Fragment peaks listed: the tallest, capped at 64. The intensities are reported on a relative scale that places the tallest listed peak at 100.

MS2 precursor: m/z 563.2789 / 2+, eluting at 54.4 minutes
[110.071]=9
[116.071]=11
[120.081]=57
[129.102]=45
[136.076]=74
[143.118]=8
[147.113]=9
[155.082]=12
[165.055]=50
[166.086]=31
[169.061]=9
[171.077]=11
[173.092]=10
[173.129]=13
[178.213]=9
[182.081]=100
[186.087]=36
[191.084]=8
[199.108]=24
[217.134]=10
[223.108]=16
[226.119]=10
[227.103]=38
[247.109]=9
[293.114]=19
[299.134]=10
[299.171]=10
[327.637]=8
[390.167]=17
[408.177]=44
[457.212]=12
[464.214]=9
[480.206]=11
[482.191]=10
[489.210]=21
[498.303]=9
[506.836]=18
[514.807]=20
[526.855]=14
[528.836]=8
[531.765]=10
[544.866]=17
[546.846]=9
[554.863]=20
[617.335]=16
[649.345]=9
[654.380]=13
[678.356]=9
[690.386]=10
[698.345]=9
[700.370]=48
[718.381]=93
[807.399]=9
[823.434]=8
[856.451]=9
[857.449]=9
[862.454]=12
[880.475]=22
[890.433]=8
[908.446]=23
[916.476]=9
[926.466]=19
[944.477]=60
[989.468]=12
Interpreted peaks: y1 182.08, y3 408.18, b5 617.34, b6 718.38, b8 944.48, y2-H2O 293.11, y3-H2O 390.17, b6-CH4SO 654.38, b6-H2O 700.37, b8-CH4SO 880.48, b8-H2O 926.47, a6 690.39, a8 916.48, Imm-Y 136.08
Likeliest peptide: KVM[Oxidation]LETPEY [very likely, 90%]
Mods: oxidation on M3 | Chemical formula: C50H80N10O17S | Monoisotopic mass: 1124.5424 Da | Cleavages seen: 3 of 8 | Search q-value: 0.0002 | From protein: CYFIP-related Rac1 interactor A (CYRIA, Q9H0Q0) | Organism: Homo sapiens | Neutral mass: 1124.543 Da | Order not fixed by the main ion series: K1-E5, P7-E8

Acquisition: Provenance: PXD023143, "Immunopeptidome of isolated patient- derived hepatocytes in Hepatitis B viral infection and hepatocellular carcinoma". The sample was taken from Homo sapiens. Recorded for this sample: extract: HLA-I bound peptides (immunoprecipitation). Digestion protocol: none (no protease). Fragmentation was carried out by HCD, with Orbitrap Fusion Lumos as the instrument.